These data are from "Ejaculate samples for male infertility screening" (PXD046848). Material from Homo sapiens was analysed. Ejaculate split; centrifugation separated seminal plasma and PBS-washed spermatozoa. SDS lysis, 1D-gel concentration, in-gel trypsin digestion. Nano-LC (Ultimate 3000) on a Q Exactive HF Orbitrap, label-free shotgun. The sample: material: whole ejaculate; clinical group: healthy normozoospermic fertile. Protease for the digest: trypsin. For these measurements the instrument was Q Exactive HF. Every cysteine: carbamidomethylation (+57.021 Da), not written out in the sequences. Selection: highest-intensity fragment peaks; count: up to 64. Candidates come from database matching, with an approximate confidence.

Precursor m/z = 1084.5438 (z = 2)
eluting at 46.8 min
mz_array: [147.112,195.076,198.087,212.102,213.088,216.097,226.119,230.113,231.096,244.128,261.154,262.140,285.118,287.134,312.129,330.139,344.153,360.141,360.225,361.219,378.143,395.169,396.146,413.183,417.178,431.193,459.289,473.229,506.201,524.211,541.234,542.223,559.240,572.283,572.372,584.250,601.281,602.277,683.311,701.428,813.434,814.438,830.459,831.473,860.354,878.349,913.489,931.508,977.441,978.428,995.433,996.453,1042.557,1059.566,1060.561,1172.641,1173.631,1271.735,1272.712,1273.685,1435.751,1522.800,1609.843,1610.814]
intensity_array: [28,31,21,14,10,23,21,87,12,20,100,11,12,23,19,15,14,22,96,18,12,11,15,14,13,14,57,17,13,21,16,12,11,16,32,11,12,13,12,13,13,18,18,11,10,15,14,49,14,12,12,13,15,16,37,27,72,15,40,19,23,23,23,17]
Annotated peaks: 147.11 -> y1, 198.09 -> internal-SQ-H2O, 212.10 -> b2-H2O, 213.09 -> b2-NH3, 216.10 -> internal-SQ, 230.11 -> b2, 231.10 -> internal-Q[Deamidated]T, 244.13 -> y2-NH3, 261.15 -> y2, 287.13 -> b3, 330.14 -> internal-QGGS, 344.15 -> b4, 360.14 -> internal-Q[Deamidated]TE, 360.23 -> y3, 413.18 -> b5-H2O, 431.19 -> b5, 459.29 -> y4, 541.23 -> b6-H2O, 542.22 -> b6-NH3, 559.24 -> b6, 572.37 -> y5, 701.43 -> y6, 813.43 -> y7-NH3, 830.46 -> y7, 878.35 -> b9-H2O, 913.49 -> y8-H2O, 931.51 -> y8, 977.44 -> b10-H2O, 978.43 -> b10-NH3, 995.43 -> b10, 1042.56 -> y9-H2O, 1060.56 -> y9, 1173.63 -> y10, 1272.71 -> y11, 1435.75 -> y12, 1522.80 -> y13, 1609.84 -> y14
Call: TQGGSQSSYVLQ[Deamidated]TEELVVNK [probable]
Modifications: deamidation on Q12; Molecular formula: C92H150N24O36; Monoisotopic mass: 2167.0645 Da; Matched intensity: 71%; Backbone bonds with an ion: 18 of 19; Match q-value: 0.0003; Protein: Semenogelin-2 (SEMG2, Q02383); Taxon: Homo sapiens; Observed mass: 2167.073 Da; Order taken from the database: T1-Q2